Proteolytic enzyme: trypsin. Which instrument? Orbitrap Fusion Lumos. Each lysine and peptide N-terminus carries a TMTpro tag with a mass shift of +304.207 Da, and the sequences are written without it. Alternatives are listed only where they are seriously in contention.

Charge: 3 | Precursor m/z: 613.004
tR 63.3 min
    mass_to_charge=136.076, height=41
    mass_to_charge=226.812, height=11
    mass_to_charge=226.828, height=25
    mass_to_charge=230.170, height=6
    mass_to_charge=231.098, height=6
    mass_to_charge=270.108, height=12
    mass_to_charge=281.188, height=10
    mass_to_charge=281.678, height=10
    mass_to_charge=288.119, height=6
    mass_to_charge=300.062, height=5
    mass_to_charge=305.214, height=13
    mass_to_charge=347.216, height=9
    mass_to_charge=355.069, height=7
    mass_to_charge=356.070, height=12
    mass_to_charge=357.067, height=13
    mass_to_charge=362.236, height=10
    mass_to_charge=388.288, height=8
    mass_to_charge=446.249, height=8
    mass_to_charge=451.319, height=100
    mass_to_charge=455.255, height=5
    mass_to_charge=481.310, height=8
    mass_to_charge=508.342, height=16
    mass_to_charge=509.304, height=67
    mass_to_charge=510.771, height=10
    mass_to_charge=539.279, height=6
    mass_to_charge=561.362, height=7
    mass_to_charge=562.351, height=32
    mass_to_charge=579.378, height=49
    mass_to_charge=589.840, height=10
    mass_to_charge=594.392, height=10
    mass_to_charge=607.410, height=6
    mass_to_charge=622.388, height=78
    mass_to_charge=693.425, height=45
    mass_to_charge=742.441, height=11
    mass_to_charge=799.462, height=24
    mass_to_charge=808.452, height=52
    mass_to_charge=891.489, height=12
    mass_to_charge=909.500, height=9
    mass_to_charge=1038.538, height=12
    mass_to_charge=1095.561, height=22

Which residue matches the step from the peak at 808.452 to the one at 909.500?
Delta = 101.048; match: threonine (T) (residue mass 101.048).

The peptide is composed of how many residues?
Its length is 11 residues.

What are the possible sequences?
GFIADTEGYQK
How sure: 99%
Competing matches: none

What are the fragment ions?
136.076	imm Y
231.098	internal TE
270.108	internal ADT-H2O
281.678	y2-NH3++
288.119	internal ADT
305.214	whole tag
362.236	b1
451.319	y1
481.310	a2
509.304	b2
562.351	y2-NH3
579.378	y2
594.392	a3
622.388	b3
693.425	b4
742.441	y3
799.462	y4
808.452	b5
891.489	b6-H2O
909.500	b6
1038.538	b7
1095.561	b8

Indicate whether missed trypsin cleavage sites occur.
Zero.

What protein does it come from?
Aconitate hydratase A (leuC, Q6MJJ3), residues 512 to 522.